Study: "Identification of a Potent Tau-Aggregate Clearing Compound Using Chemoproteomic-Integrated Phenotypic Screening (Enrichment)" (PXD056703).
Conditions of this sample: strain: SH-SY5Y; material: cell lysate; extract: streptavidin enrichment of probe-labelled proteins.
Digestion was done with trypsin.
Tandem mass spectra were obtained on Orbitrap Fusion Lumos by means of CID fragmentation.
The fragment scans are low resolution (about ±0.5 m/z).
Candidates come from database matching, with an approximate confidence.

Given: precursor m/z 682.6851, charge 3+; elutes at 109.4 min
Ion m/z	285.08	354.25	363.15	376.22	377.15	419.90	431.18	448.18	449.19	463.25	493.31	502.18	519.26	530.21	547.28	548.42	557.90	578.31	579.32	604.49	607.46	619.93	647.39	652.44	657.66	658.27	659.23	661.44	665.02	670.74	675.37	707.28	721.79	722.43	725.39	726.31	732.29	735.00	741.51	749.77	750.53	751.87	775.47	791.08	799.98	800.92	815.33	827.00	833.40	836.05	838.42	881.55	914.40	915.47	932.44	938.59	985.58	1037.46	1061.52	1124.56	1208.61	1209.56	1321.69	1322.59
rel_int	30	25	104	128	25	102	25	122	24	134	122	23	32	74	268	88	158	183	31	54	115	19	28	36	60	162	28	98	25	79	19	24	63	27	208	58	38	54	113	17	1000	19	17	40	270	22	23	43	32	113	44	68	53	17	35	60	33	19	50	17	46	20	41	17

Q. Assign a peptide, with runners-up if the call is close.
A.
* AVNYVGAGTVEFIM[Oxidation]DSK[TMT6plex] [firm]

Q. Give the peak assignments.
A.
- y12++, 750.53
- y13++, 799.98
- b5, 547.28
- y4, 725.39
- y3, 578.31
- b7-NH3 or y9++, 658.27
- y7++, 557.90
- y2, 463.25
- y1, 376.22
- y6++, 493.31
- b4, 448.18
- y8++, 607.46
- b16++, 836.05
- y12-H2O++, 741.51
- y4++, 363.15
- y5++, 419.90
- b13++, 661.44
- b5 13C, 548.42
- b5-NH3, 530.21
- y14++, 881.55
- y11++, 721.79
- y15++, 938.59
- y4 13C, 726.31
- b14++, 735.00
- b10-H2O, 914.40
- b11, 1061.52
- b12, 1208.61
- y5, 838.42
- b16-H2O++, 827.00
- b13, 1321.69
- b8, 732.29
- b13-H2O++, 652.44
- b10, 932.44
- y6, 985.58
- b9, 833.40
- a5, 519.26
- y3 13C, 579.32
- b3, 285.08
- y1 13C, 377.15
- b4-NH3, 431.18
- y4-H2O, 707.28
- b4 13C, 449.19
- b9-H2O, 815.33
- b12 13C, 1209.56
- b7, 675.37
- b13 13C, 1322.59

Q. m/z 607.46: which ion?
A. The peak at m/z 607.46 comes from y8++, that is, the last 8 residues (VEFIMDSK), charge 2+.